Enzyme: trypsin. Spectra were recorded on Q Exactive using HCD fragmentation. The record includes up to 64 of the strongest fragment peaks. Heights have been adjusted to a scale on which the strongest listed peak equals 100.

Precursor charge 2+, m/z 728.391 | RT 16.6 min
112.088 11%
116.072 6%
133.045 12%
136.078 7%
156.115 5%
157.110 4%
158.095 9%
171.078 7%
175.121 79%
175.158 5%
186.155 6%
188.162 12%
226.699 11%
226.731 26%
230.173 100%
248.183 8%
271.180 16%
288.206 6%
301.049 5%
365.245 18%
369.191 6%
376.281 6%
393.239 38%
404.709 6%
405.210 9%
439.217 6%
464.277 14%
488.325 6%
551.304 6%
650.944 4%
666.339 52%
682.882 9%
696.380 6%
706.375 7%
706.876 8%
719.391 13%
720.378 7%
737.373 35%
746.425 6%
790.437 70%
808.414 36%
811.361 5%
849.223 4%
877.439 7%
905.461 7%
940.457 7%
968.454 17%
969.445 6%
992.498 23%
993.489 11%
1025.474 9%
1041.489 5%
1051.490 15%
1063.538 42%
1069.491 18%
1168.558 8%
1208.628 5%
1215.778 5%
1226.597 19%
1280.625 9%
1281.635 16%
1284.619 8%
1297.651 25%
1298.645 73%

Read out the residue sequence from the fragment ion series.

The neutral mass of the precursor (m/z 728.391, 2+) is 1454.767 Da.

The y series is read from the C-terminus and starts from water plus a proton (19.018):
y1 175.121: +156.103 = R
y2 288.206: +113.085 = L/I
y4 488.325: +200.119 = a gap (could be L/I + S, or T + V, in either order)
y6 719.391: +231.066 = a gap (could be A + C(+57.02), in either order)
y7 790.437: +71.046 = A
y8 905.461: +115.024 = D
y9 992.498: +87.037 = S
y10 1063.538: +71.040 = A
From: last y ion; to: whole peptide (MH+); difference: 392.24 = Y with the terminal +229.16

Reading the b ions from the N-terminus, with a proton (1.007) as the start:
b1 393.239: +392.232 = Y with the terminal +229.16
b2 464.277: +71.038 = A
b3 551.304: +87.027 = S
b4 666.339: +115.035 = D
b5 737.373: +71.034 = A
b6 808.414: +71.041 = A
b7 968.454: +160.040 = C(+57.02)
b8 1069.491: +101.037 = T
b9 1168.558: +99.067 = V
b10 1281.635: +113.077 = L/I
From the final b ion to the whole peptide (MH+ minus water): 156.13 = R

(+229.16)-YASDAAC(+57.02)TVLR, calculated mass 1454.739 Da, is the peptide that was matched. Note that the steps do not separate L from I.

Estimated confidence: 99%
Assignments: 112.09 = imm R-NH3; 133.05 = imm C(cam); 136.08 = imm Y; 157.11 = y1-H2O; 158.10 = y1-NH3; 175.12 = y1; 230.17 = tag ion; 271.18 = y2-NH3; 288.21 = y2; 365.25 = a1; 393.24 = b1; 464.28 = b2; 488.33 = y4; 551.30 = b3; 666.34 = b4; 719.39 = y6; 737.37 = b5; 790.44 = y7; 808.41 = b6; 905.46 = y8; 940.46 = a7; 968.45 = b7; 969.45 = b7+i; 992.50 = y9; 993.49 = y9+i; 1041.49 = a8; 1051.49 = b8-H2O; 1063.54 = y10; 1069.49 = b8; 1168.56 = b9; 1281.64 = b10